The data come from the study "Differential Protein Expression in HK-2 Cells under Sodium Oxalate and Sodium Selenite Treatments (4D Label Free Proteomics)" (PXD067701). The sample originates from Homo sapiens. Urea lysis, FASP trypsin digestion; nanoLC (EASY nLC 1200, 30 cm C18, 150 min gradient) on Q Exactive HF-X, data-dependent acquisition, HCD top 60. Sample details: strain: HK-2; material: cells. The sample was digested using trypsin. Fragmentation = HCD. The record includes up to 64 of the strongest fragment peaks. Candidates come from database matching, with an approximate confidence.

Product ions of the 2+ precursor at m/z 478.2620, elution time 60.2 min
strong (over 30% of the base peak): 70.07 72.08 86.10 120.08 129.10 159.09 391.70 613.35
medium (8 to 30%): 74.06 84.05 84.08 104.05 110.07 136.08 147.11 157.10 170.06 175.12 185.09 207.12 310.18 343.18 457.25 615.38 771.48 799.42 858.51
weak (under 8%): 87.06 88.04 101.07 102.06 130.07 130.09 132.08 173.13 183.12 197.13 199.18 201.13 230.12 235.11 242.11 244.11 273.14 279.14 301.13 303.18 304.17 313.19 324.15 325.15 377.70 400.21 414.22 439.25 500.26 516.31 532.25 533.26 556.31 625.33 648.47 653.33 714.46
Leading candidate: GVWGVFYK, very strong, 99%
Modified residues: none
Elemental formula: C49H66N10O10
Theoretical neutral mass: 954.4963 Da
Intensity explained: 52%
Protein: Protein kish-B (TMEM167B, Q9NRX6)
Location: 40-47
Assigned peaks:
* 72.08 = V immonium
* 84.08 = K-NH3 immonium
* 120.08 = F immonium
* 129.10 = a2
* 130.09 = y1-NH3
* 136.08 = Y immonium
* 147.11 = y1
* 157.10 = b2
* 159.09 = W immonium
* 244.11 = int(WG)
* 304.17 = int(GVF)
* 310.18 = y2
* 343.18 = b3
* 391.70 = y6-NH3²⁺
* 400.21 = y6²⁺
* 457.25 = y3
* 556.31 = y4
* 613.35 = y5
* 799.42 = y6